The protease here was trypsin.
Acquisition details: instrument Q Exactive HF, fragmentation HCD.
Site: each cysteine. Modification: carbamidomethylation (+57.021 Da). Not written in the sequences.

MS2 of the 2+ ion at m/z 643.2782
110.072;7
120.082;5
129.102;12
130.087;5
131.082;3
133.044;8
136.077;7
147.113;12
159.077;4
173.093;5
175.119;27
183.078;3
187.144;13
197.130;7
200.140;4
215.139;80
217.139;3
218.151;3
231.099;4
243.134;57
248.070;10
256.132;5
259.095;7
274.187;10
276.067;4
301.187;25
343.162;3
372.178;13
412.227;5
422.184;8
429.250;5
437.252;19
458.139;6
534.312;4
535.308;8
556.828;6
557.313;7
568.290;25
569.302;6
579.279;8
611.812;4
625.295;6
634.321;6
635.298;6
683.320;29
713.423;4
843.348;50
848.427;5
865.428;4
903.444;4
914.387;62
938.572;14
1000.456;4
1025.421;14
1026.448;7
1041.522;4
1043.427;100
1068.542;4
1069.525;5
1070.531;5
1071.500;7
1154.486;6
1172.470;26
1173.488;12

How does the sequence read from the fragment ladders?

Given a precursor m/z of 643.2782 and a charge of 2+, the neutral mass equals 1284.542 Da.

y ions: C-terminus first, starting mass water plus a proton (19.018):
y1 175.119: +156.101 = R
y2 274.187: +99.068 = V
y3 437.252: +163.065 = Y
y4 568.290: +131.038 = M
y5 683.320: +115.030 = D
y6 843.348: +160.028 = C(+57.02)
y7 914.387: +71.039 = A
y8 1043.427: +129.040 = E
y9 1172.470: +129.043 = E
From: last y ion; to: whole peptide (MH+); difference: 113.08 = L/I

From the N-terminus, the b series, with one proton (1.007) as its origin:
b2 243.134: +242.127 = possibly E + L/I, or K + N
b3 372.178: +129.044 = E

Record: peptide LEEACDMYVR, matched; mass 1284.548 Da, calculated. These steps cannot tell L from I.

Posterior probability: 0.90
Fragment annotation:
- imm(C(cam)), 133.044
- imm(Y), 136.077
- y1, 175.119
- a2, 215.139
- b2, 243.134
- CD-CO internal, 248.070
- y2, 274.187
- CD internal, 276.067
- b3, 372.178
- y3, 437.252
- y4, 568.290
- y5, 683.320
- y6, 843.348
- y7, 914.387
- y8-H2O, 1025.421
- y8, 1043.427
- y9, 1172.470